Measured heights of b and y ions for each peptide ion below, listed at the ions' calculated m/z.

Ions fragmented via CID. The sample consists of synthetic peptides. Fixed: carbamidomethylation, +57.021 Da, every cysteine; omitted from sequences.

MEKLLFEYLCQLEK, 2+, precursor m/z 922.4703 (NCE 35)
261.090 1 b2
276.155 1 y2
389.185 14 b3
389.239 14 y3
446.236 1 b7++
477.242 1 y7++
502.269 28 b4
517.298 6 y4
541.763 1 y8++
584.310 1 b9++
615.297 31 y9++
615.353 31 b5
664.325 2 b10++
671.839 1 y10++
677.329 39 y5
728.354 1 b11++
728.381 1 y11++
762.422 29 b6
784.896 4 b12++
790.413 32 y6
792.429 43 y12++
849.417 5 b13++
856.950 7 y13++
891.464 33 b7
953.476 53 y7
1054.528 19 b8
1082.519 58 y8
1167.612 25 b9
1229.587 100 y9
1327.642 7 b10
1342.671 68 y10
1455.701 44 b11
1455.755 44 y11
1568.785 13 b12
1583.850 6 y12
1697.828 9 b13
1712.893 1 y13

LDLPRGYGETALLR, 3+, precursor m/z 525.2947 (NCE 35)
175.119 1 y1
201.147 5 y3++
229.118 16 b2
236.666 1 y4++
287.190 4 y5++
288.203 7 y2
298.182 1 b5++
326.692 1 b6++
342.202 10 b3
351.711 1 y6++
380.222 1 y7++
401.287 19 y3
408.224 3 b7++
436.735 2 b8++
439.255 1 b4
461.753 1 y8++
472.324 19 y4
490.264 1 y9++
501.256 11 b9++
551.780 12 b10++
568.315 2 y10++
573.372 21 y5
587.299 10 b11++
595.356 1 b5
616.841 100 y11++
643.841 2 b12++
652.378 1 b6
673.383 100 y12++
700.383 1 b13++
702.414 3 y6
730.896 38 y13++
759.436 4 y7
815.441 3 b7
872.462 1 b8
922.499 1 y8
979.521 1 y9
1001.505 4 b9
1102.553 1 b10
1173.590 1 b11

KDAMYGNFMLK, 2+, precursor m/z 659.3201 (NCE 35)
244.129 12 b2
260.197 10 y2
305.139 1 b5++
315.166 5 b3
333.649 1 b6++
355.189 1 y6++
390.671 1 b7++
391.237 7 y3
436.720 1 y7++
446.207 10 b4
464.205 3 b8++
502.241 2 y8++
529.725 4 b9++
537.759 8 y9++
538.306 14 y4
595.273 2 y10++
609.270 16 b5
652.349 7 y5
666.292 1 b6
709.370 66 y6
780.334 5 b7
872.433 87 y7
927.403 16 b8
1003.474 31 y8
1058.443 32 b9
1074.511 65 y9
1171.527 38 b10
1189.538 100 y10

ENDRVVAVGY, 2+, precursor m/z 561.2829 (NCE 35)
182.081 25 y1
239.103 62 y2
244.093 1 b2
338.171 24 y3
357.182 1 b6++
359.120 2 b3
392.701 6 b7++
409.208 17 y4
442.235 26 b8++
470.746 100 b9++
496.762 1 y9++
508.277 6 y5
515.221 3 b4
607.345 1 y6
614.289 5 b5
713.358 27 b6
763.446 32 y7
784.395 28 b7
878.473 1 y8
883.463 96 b8
940.485 39 b9
992.516 1 y9

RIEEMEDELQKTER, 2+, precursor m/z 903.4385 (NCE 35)
270.192 4 b2
304.162 7 y2
399.235 33 b3
405.209 6 y3
452.197 1 b7++
452.248 1 y7++
509.762 2 y8++
516.719 9 b8++
528.278 46 b4
533.304 15 y4
573.261 2 b9++
574.283 2 y9++
639.803 2 y10++
659.318 14 b5
661.363 10 y5
701.338 5 b11++
704.325 4 y11++
751.861 8 b12++
768.846 2 y12++
774.447 100 y6
788.361 95 b6
816.383 14 b13++
825.388 23 y13++
903.388 1 b7
903.489 1 y7
1018.516 57 y8
1032.430 68 b8
1145.514 22 b9
1147.559 14 y9
1273.573 43 b10
1278.599 60 y10
1401.668 17 b11
1407.642 42 y11
1502.716 3 b12
1536.685 9 y12
1631.758 59 b13
1649.769 31 y13

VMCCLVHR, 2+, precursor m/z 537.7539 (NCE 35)
175.119 12 y1
231.116 8 b2
312.178 30 y2
391.147 9 b3
411.246 24 y3
422.699 100 y6++
488.220 45 y7++
524.330 17 y4
551.177 1 b4
664.262 11 b5
684.361 32 y5
763.330 11 b6
844.392 77 y6
900.389 21 b7
975.432 2 y7

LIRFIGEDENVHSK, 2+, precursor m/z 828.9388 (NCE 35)
234.145 1 y2
371.204 17 y3
383.277 11 b3
415.250 1 b7++
470.272 6 y4
479.217 1 y8++
507.728 1 y9++
530.345 6 b4
537.285 2 b9++
564.270 1 y10++
584.315 13 y5
594.306 7 b10++
643.429 22 b5
643.841 22 b11++
700.450 17 b6
712.370 60 b12++
713.358 40 y6
715.855 7 y12++
755.886 89 b13++
772.397 6 y13++
944.520 77 b8
957.427 2 y8
1014.449 16 y9
1073.563 21 b9
1127.533 5 y10
1187.605 22 b10
1274.601 8 y11
1286.674 100 b11
1423.733 17 b12
1430.702 1 y12
1510.765 1 b13

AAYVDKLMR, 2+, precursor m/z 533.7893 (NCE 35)
175.119 4 y1
274.173 1 y4++
306.145 25 b3
306.159 25 y2
331.686 2 y5++
381.213 9 b7++
381.221 9 y6++
405.213 4 b4
419.243 12 y3
446.733 1 b8++
462.752 100 y7++
498.271 14 y8++
520.240 6 b5
547.338 25 y4
648.335 1 b6
662.365 48 y5
761.419 37 b7
761.434 37 y6
892.460 5 b8
924.497 14 y7
995.534 1 y8

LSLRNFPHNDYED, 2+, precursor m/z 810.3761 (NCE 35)
263.087 1 y2
314.207 1 b3
366.214 1 b6++
426.151 4 y3
445.170 2 y7++
470.309 5 b4
483.269 6 b8++
518.704 2 y8++
540.291 16 b9++
541.178 4 y4
584.352 11 b5
597.804 54 b10++
653.776 5 y10++
655.221 6 y5
679.336 47 b11++
710.318 10 y11++
731.420 74 b6
743.857 71 b12++
753.834 11 y12++
792.279 100 y6
828.473 8 b7
889.332 59 y7
965.532 33 b8
1036.401 4 y8
1079.574 8 b9
1150.444 5 y9
1194.601 9 b10
1306.545 2 y10
1357.665 3 b11
1419.629 1 y11
1506.661 1 y12

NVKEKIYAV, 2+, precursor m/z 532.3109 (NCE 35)
189.123 13 y2
214.119 26 b2
236.132 2 b4++
297.186 1 y5++
300.179 1 b5++
342.214 5 b3
352.187 11 y3
356.721 2 b6++
425.755 74 y7++
438.253 16 b7++
465.271 22 y4
471.256 14 b4
473.771 42 b8++
475.289 28 y8++
593.366 16 y5
599.351 11 b5
712.435 28 b6
722.408 52 y6
850.503 100 y7
875.499 24 b7
946.536 6 b8
949.572 1 y8

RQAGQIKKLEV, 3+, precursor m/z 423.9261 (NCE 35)
118.086 1 y1
143.087 4 b2++
178.606 1 b3++
207.116 5 b4++
244.658 5 y4++
247.129 4 y2
271.146 11 b5++
285.167 12 b2
308.705 6 y5++
356.204 28 b3
360.213 5 y3
365.247 36 y6++
413.226 38 b4
429.276 1 y7++
455.783 30 b8++
488.308 25 y4
493.306 1 y9++
512.325 47 b9++
541.284 72 b5
557.335 5 y10++
576.846 100 b10++
616.403 44 y5
654.368 32 b6
729.487 35 y6
782.463 13 b7
857.545 1 y7
910.558 1 b8
914.567 1 y8
985.604 1 y9
1023.642 1 b9
1113.663 1 y10

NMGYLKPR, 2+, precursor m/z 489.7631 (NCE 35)
175.119 3 y1
246.091 21 b2
257.179 1 y4++
272.172 31 y2
303.112 19 b3
338.711 3 y5++
354.181 1 b6++
367.221 57 y6++
400.267 27 y3
402.707 1 b7++
432.742 39 y7++
466.175 12 b4
513.351 50 y4
579.260 8 b5
676.414 25 y5
707.354 2 b6
733.436 100 y6
804.407 1 b7
864.476 2 y7